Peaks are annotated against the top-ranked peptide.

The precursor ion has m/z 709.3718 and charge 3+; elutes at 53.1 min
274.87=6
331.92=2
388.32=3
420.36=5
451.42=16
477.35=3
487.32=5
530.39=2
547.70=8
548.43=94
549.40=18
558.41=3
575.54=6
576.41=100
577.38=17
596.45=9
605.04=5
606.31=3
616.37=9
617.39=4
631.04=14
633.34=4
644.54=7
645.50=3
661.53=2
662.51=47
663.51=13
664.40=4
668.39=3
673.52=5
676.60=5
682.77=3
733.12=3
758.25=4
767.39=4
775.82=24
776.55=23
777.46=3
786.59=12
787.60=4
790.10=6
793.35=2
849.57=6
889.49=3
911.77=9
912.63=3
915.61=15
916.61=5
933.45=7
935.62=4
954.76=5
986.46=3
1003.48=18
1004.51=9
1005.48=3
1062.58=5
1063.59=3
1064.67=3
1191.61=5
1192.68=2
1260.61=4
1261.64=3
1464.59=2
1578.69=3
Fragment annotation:
y2^2+ 274.87
y3^2+ 331.92
y4^2+ 388.32
b1 420.36
y1 451.42
b2 477.35
y2 548.43
y2 isotope 549.40
b3-18 558.41
b3 576.41
b3 isotope 577.38
b8^2+ 596.45
y7^2+ 606.31
y3-18 644.54
y3 662.51
y3 isotope 663.51
b4 673.52
b9^2+ 676.60
b10^2+ 733.12
y10^2+ 775.82
b5 786.59
b5 isotope 787.60
b11^2+ 790.10
b6 915.61
b6 isotope 916.61
y5 935.62
b7 1062.58
b7 isotope 1063.59
b8 1191.61
b8 isotope 1192.68
b11 1578.69
Interpretation: (itraq8)-DGVPLEM(ox)EC(cam)INPK(itraq8)
Estimated probability: 99%
Modifications: an iTRAQ 8-plex tag on the N-terminus, oxidation on M7, carbamidomethylation on C9 and an iTRAQ 8-plex tag on K13
Explained intensity: 71%
Bonds covered: 12 of 12
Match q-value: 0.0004
Observed mass: 2125.094 Da

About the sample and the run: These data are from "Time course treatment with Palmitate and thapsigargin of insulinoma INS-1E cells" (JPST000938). This sample is of Rattus rattus origin. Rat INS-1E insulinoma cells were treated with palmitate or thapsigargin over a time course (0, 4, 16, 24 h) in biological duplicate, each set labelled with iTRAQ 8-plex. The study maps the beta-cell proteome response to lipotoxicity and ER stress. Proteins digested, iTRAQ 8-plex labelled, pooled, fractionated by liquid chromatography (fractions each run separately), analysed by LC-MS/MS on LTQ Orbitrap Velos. Experimental condition: material: INS-1E insulinoma cells; strain: INS-1E. Enzyme: trypsin. Mass spectrometer: LTQ Orbitrap Velos. Fragmentation method: CID. Fragment m/z values are accurate only to about 0.5.